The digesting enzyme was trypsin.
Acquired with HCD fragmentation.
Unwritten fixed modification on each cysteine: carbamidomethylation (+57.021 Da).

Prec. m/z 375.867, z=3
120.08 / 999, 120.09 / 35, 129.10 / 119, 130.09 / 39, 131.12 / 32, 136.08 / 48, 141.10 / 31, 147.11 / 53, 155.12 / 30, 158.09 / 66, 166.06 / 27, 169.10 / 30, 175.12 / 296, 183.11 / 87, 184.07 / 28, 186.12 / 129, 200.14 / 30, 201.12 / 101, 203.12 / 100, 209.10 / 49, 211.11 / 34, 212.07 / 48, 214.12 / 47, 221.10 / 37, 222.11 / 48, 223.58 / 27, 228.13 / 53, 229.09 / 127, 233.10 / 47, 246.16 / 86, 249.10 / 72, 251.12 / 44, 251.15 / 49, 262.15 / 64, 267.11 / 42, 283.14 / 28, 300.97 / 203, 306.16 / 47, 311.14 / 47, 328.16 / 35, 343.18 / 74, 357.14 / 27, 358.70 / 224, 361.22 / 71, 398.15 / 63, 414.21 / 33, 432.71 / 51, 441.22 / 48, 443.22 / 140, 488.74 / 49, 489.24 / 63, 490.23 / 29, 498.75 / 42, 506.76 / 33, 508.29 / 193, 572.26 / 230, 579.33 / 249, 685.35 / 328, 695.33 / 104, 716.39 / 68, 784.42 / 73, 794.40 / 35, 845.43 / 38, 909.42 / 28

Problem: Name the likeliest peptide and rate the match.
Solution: LNNVLEHMR
Conf.: very high, 99%

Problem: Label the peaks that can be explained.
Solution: 685.35 -> y5 | 175.12 -> y1 | 572.26 -> y4 | 443.22 -> y3 | 343.18 -> y5++ | 784.42 -> y6 | 158.09 -> y1-NH3 | 398.15 -> internal-EHM | 228.13 -> b2 | 222.11 -> y3++ | 441.22 -> y7-NH3++ | 306.16 -> y2 | 328.16 -> internal-NNV | 211.11 -> b2-NH3 | 506.76 -> y8++ | 200.14 -> a2
Probably mixed in: FMEHAFVSR (3+), giving 262.15 -> y2 | 361.22 -> y3 | 508.29 -> y4 | 579.33 -> y5 | 716.39 -> y6 | 845.43 -> y7